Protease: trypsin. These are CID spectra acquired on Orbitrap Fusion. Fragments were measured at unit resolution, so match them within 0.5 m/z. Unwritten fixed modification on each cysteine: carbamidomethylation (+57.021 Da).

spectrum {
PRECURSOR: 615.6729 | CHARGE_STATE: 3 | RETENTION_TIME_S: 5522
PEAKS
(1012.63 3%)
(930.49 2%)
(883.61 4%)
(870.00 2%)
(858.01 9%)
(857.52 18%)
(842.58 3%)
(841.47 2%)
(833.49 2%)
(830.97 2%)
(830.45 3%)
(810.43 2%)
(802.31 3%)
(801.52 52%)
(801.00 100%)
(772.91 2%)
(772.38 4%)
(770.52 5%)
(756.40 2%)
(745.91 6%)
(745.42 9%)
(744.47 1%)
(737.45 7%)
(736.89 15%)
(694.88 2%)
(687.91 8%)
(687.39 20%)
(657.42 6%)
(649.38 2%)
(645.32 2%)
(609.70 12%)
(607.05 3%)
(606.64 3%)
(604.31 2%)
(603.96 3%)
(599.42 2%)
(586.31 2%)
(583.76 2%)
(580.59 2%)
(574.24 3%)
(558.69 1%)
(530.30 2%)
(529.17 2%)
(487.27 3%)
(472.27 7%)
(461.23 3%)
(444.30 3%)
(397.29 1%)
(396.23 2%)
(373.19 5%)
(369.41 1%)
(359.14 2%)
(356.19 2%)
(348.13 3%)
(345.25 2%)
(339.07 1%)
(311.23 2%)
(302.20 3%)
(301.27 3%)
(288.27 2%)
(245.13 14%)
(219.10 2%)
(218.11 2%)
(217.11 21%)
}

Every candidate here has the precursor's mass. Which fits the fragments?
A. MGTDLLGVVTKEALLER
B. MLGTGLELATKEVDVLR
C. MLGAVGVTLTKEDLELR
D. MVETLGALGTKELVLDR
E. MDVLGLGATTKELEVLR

C: MLGAVGVTLTKEDLELR. The matched b and y ions number 6 for A, 9 for B, 16 for C, 6 for D and 4 for E.

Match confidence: almost certain
Peak annotations:
- 217.11: a2
- 245.13: b2
- 288.27: y2
- 302.20: b3
- 373.19: b4
- 645.32: y5
- 687.39: y12(2+)
- 736.89: y13(2+)
- 772.38: y14(2+)
- 801.00: y15(2+)
- 842.58: b9
- 857.52: y16(2+)